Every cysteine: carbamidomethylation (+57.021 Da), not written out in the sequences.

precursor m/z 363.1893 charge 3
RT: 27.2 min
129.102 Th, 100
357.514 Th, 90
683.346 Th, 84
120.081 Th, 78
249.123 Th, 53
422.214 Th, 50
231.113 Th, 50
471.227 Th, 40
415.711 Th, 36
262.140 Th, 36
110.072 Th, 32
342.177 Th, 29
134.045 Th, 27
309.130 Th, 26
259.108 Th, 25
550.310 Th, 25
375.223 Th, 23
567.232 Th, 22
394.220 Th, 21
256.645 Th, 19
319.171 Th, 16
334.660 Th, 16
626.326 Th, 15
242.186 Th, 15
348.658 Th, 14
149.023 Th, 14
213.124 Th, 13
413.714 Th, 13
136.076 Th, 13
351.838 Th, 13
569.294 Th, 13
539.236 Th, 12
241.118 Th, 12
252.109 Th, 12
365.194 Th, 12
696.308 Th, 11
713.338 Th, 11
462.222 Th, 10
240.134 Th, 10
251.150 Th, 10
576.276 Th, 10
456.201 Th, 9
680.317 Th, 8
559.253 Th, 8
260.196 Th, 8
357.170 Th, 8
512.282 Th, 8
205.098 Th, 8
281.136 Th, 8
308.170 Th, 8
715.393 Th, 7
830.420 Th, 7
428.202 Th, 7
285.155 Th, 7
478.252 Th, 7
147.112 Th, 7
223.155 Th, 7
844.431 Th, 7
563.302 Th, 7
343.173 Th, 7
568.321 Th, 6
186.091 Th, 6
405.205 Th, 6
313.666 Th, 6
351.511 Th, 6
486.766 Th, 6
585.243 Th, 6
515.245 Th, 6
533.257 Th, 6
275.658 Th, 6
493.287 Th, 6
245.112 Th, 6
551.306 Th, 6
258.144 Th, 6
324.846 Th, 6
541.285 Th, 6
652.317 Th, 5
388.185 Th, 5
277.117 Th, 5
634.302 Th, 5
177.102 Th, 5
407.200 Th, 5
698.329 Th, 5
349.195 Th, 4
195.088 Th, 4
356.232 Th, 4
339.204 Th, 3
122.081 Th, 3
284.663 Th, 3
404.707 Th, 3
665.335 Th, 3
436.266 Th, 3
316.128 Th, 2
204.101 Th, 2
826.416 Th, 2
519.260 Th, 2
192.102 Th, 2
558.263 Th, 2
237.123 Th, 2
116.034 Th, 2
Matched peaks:
m/z 110.072: imm. H
m/z 116.034: y1-H2O
m/z 120.081: imm. F
m/z 134.045: y1
m/z 177.102: int FG-CO
m/z 195.088: int GH
m/z 205.098: int FG
m/z 223.155: int HI-CO
m/z 240.134: b2-H2O
m/z 241.118: b2-NH3
m/z 242.186: int IK
m/z 245.112: y2-NH3
m/z 249.123: int EF-CO
m/z 251.150: int HI
m/z 252.109: int GGH
m/z 256.645: y4++
m/z 258.144: b2
m/z 259.108: int EF-H2O
m/z 262.140: y2
m/z 277.117: int EF
m/z 285.155: y5++
m/z 308.170: int GHI
m/z 309.130: int GGGH
m/z 313.666: y6++
m/z 342.177: y7++
m/z 348.658: b7-NH3++
m/z 357.170: b7++
m/z 357.514: precursor-NH3+++
m/z 365.194: int GGHI
m/z 375.223: y3
m/z 388.185: b3-NH3
m/z 404.707: b8-H2O++
m/z 405.205: b8-NH3++
m/z 407.200: y8-NH3++
m/z 413.714: b8++
m/z 415.711: y8++
m/z 436.266: int GHIK
m/z 471.227: y9-H2O++
m/z 512.282: y4
m/z 519.260: b5
m/z 558.263: b6-H2O
m/z 559.253: b6-NH3
m/z 576.276: b6
m/z 626.326: y6
m/z 665.335: y7-H2O
m/z 683.346: y7
m/z 696.308: b7-NH3
m/z 713.338: b7
m/z 826.416: b8
m/z 830.420: y8
What it could be: {"KEFGGGHIKD": "99%"}
Modifications: none
Molecular formula: C48H74N14O15
Error: +0.2 ppm
Intensity explained: 60%
Bonds covered: 8 of 9
Precursor neutral mass: 1086.546 Da
Order not shown by the fragments: K1-E2

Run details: Source organism: Homo sapiens. The method of fragmentation was HCD.